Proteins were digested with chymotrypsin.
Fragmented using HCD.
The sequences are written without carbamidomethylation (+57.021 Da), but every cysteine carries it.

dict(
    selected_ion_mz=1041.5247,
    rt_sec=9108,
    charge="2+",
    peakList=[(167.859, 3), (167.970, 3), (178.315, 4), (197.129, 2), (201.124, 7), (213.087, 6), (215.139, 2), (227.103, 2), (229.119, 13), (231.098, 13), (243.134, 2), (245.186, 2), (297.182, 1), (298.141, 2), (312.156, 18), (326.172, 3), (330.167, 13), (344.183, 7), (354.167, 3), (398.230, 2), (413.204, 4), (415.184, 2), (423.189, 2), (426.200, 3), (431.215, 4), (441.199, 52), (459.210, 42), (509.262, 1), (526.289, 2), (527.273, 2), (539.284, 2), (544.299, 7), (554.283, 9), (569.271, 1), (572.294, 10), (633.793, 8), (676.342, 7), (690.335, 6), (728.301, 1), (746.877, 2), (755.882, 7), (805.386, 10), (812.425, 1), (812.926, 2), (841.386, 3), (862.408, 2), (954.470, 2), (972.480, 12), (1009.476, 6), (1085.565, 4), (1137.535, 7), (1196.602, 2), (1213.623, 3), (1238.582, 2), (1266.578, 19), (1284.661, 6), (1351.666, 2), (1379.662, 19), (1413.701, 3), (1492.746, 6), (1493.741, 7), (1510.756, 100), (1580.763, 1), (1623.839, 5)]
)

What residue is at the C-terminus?
That is leucine or isoleucine (L/I).

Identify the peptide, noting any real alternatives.
N[+0.9840]LTEIPEAQIHEGFQELL
Estimated probability: 98%

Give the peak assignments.
197.129 (internal-LT-18), 201.124 (a2), 213.087 (internal-TE-18), 215.139 (internal-LT), 227.103 (internal-PE), 229.119 (b2), 231.098 (internal-TE), 243.134 (internal-EI), 245.186 (y2), 298.141 (internal-PEA), 312.156 (b3-18), 326.172 (internal-LTE-18), 330.167 (b3), 344.183 (internal-LTE), 426.200 (internal-PEAQ), 431.215 (a4), 441.199 (b4-18), 459.210 (b4), 539.284 (internal-PEAQI), 544.299 (a5), 554.283 (b5-18), 572.294 (b5), 676.342 (internal-PEAQIH), 746.877 (y13-18^2), 755.882 (y13^2), 812.425 (y14^2), 812.926 (y14^2 iso1), 954.470 (y8-18), 972.480 (y8), 1085.565 (y9), 1196.602 (y10-17), 1213.623 (y10), 1284.661 (y11), 1413.701 (y12), 1492.746 (y13-18), 1493.741 (y13-17), 1510.756 (y13), 1580.763 (b14), 1623.839 (y14)

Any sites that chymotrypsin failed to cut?
3 missed: after L2, F14 and L17.